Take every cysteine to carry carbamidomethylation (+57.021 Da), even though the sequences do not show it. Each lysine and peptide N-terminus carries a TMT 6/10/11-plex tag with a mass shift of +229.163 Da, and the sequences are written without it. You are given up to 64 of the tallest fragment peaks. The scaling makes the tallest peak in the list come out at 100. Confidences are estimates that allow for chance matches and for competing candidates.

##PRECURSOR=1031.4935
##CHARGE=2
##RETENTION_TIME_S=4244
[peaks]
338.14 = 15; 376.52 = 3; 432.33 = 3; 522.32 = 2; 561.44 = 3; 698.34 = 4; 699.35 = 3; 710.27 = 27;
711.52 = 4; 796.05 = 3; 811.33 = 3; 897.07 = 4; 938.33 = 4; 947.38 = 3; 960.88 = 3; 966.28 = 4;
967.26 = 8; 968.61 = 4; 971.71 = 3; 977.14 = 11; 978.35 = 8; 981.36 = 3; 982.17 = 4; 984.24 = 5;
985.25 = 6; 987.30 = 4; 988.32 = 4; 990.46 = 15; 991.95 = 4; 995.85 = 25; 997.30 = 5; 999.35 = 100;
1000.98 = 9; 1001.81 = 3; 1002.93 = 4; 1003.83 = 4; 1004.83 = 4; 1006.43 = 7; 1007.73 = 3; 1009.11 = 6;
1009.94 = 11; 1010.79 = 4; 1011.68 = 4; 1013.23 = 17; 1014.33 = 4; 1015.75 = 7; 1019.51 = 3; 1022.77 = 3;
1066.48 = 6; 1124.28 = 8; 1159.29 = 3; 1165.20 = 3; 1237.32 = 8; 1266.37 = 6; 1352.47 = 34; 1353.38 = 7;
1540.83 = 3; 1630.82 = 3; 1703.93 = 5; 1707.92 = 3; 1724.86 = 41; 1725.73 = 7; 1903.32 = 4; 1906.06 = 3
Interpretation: EYCNTVQLDSGIDYR 0.99
Formula: C85[13C]4H137N22[15N]O31S; Calculated monoisotopic mass: 2060.9676 Da; Mass error: +2.3 ppm; Intensity explained: 29%; Backbone bonds with an ion: 5 of 14; Observed mass: 2060.972 Da
Fragment assignments:
m/z 338.14: y(2)
m/z 710.27: y(6)
m/z 938.33: y(8)
m/z 1066.48: y(9)
m/z 1540.83: y(13)
m/z 522.32: b(2)
m/z 1124.28: b(7)
m/z 1352.47: b(9)
m/z 1724.86: b(13)
m/z 1353.38: b(9) iso1
m/z 1725.73: b(13) iso1

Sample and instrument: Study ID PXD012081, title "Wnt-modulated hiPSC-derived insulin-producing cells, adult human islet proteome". The sample is from Homo sapiens. Sample conditions: run type: fraction series; material: hiPSC-derived pancreatic endocrine cells and adult pancreatic islets (mixed in TMT pool); extract: basic pH reversed-phase peptide fraction. Protease used: trypsin. Precursors were fragmented using CID; instrument: Orbitrap Fusion. The fragment scans are low resolution (about ±0.5 m/z).